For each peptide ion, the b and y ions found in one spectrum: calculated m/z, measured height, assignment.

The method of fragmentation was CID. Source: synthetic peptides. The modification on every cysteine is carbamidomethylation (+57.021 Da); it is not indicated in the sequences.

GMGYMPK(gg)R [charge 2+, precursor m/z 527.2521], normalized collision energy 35
• 514.310  100 "y3"
• 645.350  63 "y4"
• 498.741  43 "y7^2"
• 433.221  42 "y6^2"
• 540.195  19 "b5"
• 865.435  19 "y6"
• 409.154  18 "b4"
• 404.710  10 "y5^2"
• 175.119  9 "y1"
• 879.385  8 "b7"
• 246.091  7 "b3"
• 323.179  6 "y4^2"
• 417.257  6 "y2"
• 808.413  6 "y5"
• 637.247  4 "b6"
• 189.069  3 "b2"
• 440.196  2 "b7^2"

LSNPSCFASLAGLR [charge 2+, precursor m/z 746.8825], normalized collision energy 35
• 646.824  100 "y12^2"
• 1178.599  97 "y11"
• 589.803  85 "y11^2"
• 834.483  31 "y8"
• 616.378  30 "y6"
• 687.415  25 "y7"
• 994.514  22 "y9"
• 416.262  21 "y4"
• 345.224  20 "y3"
• 529.346  13 "y5"
• 1081.546  13 "y10"
• 877.387  10 "b8"
• 659.282  7 "b6"
• 690.340  7 "y13^2"
• 806.350  7 "b7"
• 1148.541  7 "b11"
• 1077.503  6 "b10"
• 315.166  5 "b3"
• 1318.646  5 "b13"
• 964.419  4 "b9"
• 1292.642  4 "y12"
• 499.251  3 "b5"
• 288.203  2 "y2"
• 417.745  2 "y8^2"
• 541.277  2 "y10^2"
• 1205.562  2 "b12"
• 412.219  1 "b4"

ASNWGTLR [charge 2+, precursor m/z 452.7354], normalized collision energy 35
• 446.272  100 "y4"
• 373.701  62 "y6^2"
• 632.352  44 "y5"
• 746.394  28 "y6"
• 273.119  16 "b3"
• 417.217  14 "y7^2"
• 389.251  13 "y3"
• 459.199  11 "b4"
• 159.076  6 "b2"
• 175.119  6 "y1"
• 288.203  6 "y2"
• 516.220  4 "b5"
• 730.352  3 "b7"
• 617.268  2 "b6"
• 833.426  2 "y7"
• 316.679  1 "y5^2"

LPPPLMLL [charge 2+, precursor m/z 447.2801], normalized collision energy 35
• 762.458  100 "b7"
• 649.374  76 "b6"
• 245.186  31 "y2"
• 132.102  12 "y1"
• 376.226  12 "y3"
• 518.334  11 "b5"
• 780.469  5 "y7"
• 405.250  3 "b4"
• 211.144  2 "b2"
• 308.197  2 "b3"
• 586.363  2 "y5"
• 683.416  2 "y6"
• 489.311  1 "y4"

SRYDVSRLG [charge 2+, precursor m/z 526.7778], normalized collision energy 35
• 432.257  100 "y4"
• 531.325  87 "y5"
• 809.415  63 "y7"
• 522.231  44 "b4"
• 646.352  31 "y6"
• 621.299  30 "b5"
• 244.140  20 "b2"
• 708.331  14 "b6"
• 489.262  11 "b8^2"
• 483.262  9 "y8^2"
• 407.204  8 "b3"
• 345.224  6 "y3"
• 189.123  5 "y2"
• 354.669  3 "b6^2"